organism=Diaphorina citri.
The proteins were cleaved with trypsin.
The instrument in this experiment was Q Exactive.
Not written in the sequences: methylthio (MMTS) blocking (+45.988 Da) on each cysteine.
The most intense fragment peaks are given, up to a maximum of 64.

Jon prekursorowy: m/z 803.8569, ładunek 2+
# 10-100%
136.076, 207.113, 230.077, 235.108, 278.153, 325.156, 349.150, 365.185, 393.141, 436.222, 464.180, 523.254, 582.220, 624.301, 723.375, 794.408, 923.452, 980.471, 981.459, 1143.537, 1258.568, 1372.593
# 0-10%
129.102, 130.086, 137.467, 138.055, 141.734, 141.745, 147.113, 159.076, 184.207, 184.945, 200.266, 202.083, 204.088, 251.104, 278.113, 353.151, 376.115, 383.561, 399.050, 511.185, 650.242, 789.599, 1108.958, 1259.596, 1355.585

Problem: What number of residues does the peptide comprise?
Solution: Residues: 15.

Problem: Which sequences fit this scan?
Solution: AYNDYGEAVTSASMK 99%

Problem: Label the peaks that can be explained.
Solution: 129.10 y1-H2O | 130.09 y1-NH3 | 136.08 imm(Y) | 147.11 y1 | 159.08 int(SA) | 202.08 int(ND-CO) | 207.11 a2 | 230.08 int(ND) | 235.11 b2 | 278.11 int(YN) | 278.15 y2 | 349.15 b3 | 365.19 y3 | 393.14 int(YND) | 436.22 y4 | 464.18 b4 | 523.25 y5 | 624.30 y6 | 723.38 y7 | 794.41 y8 | 923.45 y9 | 980.47 y10 | 1143.54 y11 | 1258.57 y12 | 1355.59 y13-NH3 | 1372.59 y13

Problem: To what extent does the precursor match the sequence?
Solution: theoretical_mz=803.8563; error=+0.7 ppm.

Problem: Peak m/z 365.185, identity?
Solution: m/z 365.185 corresponds to y3, i.e. the last 3 residues (SMK), charge 1+.

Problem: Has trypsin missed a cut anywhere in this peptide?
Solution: Missed cleavages: none.